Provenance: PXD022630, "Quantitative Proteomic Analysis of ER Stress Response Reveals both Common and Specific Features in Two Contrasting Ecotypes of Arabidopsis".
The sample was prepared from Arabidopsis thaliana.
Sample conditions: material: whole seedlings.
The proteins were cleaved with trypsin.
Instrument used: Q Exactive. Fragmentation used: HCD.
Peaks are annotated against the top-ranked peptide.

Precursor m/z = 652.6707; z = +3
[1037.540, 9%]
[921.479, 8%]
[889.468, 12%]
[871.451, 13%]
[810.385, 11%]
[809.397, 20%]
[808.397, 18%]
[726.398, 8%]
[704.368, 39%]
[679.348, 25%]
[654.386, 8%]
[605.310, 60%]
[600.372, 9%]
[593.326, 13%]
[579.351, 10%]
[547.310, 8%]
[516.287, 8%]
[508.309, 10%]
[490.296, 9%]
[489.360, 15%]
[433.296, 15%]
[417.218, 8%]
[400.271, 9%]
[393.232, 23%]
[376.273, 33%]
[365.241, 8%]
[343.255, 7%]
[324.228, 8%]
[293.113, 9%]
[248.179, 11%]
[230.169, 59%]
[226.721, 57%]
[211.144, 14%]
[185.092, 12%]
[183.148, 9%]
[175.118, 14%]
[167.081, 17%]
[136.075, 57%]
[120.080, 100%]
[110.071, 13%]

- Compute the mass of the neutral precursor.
  1954.990 Da = 3 × (m/z − 1.00728).

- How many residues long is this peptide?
  It contains 14 residues.

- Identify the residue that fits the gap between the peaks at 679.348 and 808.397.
  The residue mass of glutamate (E) is 129.043, which matches the gap of 129.049.

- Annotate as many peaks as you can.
  y1+ at 175.118 | y3+ at 417.218 | y4+ at 516.287 | y5+ at 679.348 | y6+ at 808.397 | y7+ at 921.479 | b1+ at 393.232 | b3+ at 605.310 | b4+ at 704.368 | a1+ at 365.241 | int. PS-H2O at 167.081 | int. PS at 185.092 | int. EY at 293.113 | F immonium at 120.080 | Y immonium at 136.075 | intact tag at 230.169

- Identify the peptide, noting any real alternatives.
  [TMT6plex]-YPDVPSFLEYVQNR
Match confidence: 99%
Next best: none

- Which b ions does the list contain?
  b1, b3 and b4.

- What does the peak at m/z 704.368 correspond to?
  Identity of m/z 704.368: b4+ - the first 4 residues (YPDV), charge 1+.

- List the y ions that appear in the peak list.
  y1, y3, y4, y5, y6 and y7.

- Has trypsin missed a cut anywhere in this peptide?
  It has none.